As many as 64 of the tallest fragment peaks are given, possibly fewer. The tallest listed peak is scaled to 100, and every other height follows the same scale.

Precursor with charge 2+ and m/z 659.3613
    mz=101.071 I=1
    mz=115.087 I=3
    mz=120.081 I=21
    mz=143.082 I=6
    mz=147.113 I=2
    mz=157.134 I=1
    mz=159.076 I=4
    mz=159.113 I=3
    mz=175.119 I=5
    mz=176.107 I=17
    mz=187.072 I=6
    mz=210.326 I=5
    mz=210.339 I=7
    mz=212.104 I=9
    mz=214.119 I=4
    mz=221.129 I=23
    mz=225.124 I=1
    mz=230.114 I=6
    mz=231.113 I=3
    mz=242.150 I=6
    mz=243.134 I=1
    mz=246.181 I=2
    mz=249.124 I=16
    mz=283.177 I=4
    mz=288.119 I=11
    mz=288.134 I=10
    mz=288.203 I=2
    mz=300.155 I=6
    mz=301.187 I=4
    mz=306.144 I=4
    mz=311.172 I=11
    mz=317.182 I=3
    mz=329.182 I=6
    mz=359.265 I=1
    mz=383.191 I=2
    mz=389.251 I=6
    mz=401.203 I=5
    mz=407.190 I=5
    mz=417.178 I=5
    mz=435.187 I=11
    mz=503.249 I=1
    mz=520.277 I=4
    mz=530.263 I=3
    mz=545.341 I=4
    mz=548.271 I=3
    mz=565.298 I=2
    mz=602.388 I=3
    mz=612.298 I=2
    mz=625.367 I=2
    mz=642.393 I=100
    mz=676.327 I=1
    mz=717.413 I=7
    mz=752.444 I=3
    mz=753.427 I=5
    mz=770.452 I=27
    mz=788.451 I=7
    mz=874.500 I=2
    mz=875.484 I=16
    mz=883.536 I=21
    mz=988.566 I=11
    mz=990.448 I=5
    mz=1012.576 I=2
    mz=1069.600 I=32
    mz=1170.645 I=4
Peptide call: FTGELQPGVTLR
Probability: 99%
Modified residues: none | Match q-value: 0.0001 | Source protein: Aconitate hydratase B (acnB, P74582) | Protein positions: 526-537 | Species: Synechocystis sp. | Precursor neutral mass: 1316.708 Da | Order taken from the database: G8-V9
Matched peaks:
101.071 → immonium Q
120.081 → immonium F
159.076 → internal TG
175.119 → y1
187.072 → internal GE
221.129 → a2
225.124 → internal EL-H2O
231.113 → b2-H2O
242.150 → internal LQ
243.134 → internal EL
249.124 → b2
288.119 → internal TGE
288.134 → b3-H2O
288.203 → y2
300.155 → internal GEL
306.144 → b3
389.251 → y3
401.203 → internal TGEL
407.190 → a4
417.178 → b4-H2O
435.187 → b4
520.277 → a5
530.263 → b5-H2O
545.341 → y5
548.271 → b5
625.367 → y6-NH3
642.393 → y6
676.327 → b6
752.444 → y7-H2O
753.427 → y7-NH3
770.452 → y7
883.536 → y8
1012.576 → y9
1069.600 → y10
1170.645 → y11

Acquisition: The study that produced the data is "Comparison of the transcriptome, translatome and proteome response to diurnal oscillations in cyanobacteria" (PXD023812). Source species: Synechocystis sp. PCC 6803 substr. GT-I. Sample details: strain: PCC 6803 substrain GT-I; material: cells; medium: BG-11; setting: turbidostat photobioreactor, artificial day-night light regime, 7% CO2. enzyme=trypsin. Spectra were acquired by HCD fragmentation; the instrument was Q Exactive HF.